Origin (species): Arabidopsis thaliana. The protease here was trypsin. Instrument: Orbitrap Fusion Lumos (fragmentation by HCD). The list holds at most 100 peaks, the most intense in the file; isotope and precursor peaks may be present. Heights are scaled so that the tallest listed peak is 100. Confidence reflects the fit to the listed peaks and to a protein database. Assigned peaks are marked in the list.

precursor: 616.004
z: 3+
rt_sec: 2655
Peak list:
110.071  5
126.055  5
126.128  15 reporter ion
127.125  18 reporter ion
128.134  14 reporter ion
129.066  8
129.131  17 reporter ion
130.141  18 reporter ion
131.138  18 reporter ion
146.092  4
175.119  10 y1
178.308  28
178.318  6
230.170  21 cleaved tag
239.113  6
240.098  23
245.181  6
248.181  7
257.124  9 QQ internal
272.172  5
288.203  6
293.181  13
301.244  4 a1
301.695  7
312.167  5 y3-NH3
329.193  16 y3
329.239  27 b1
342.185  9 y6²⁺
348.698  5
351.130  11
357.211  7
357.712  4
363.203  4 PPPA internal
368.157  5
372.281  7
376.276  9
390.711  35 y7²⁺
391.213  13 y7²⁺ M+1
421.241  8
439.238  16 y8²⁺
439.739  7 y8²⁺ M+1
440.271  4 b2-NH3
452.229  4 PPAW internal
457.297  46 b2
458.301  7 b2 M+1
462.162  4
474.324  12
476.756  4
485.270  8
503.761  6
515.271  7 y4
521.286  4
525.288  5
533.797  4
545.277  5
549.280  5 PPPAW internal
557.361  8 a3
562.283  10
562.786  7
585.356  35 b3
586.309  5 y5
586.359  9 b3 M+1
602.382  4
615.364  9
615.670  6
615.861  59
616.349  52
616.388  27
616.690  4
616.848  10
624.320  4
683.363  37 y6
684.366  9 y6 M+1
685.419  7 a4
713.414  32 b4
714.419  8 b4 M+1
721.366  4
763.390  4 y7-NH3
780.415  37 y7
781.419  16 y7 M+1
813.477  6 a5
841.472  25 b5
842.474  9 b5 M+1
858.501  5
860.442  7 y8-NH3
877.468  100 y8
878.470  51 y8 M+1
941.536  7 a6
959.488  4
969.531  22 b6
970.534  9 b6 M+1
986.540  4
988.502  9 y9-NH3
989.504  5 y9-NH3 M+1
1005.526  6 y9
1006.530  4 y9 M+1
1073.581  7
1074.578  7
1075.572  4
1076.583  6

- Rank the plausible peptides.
  [TMT6plex]-VQQQQQPPPAWPGR
Conf.: firm
Also possible: nothing close

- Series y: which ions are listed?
  y1, y3, y4, y5, y6, y7, y8 and y9.

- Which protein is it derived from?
  1-deoxy-D-xylulose 5-phosphate reductoisomerase, chloroplastic (DXR, Q9XFS9), residues 54 to 67 (shared; other genes: 4).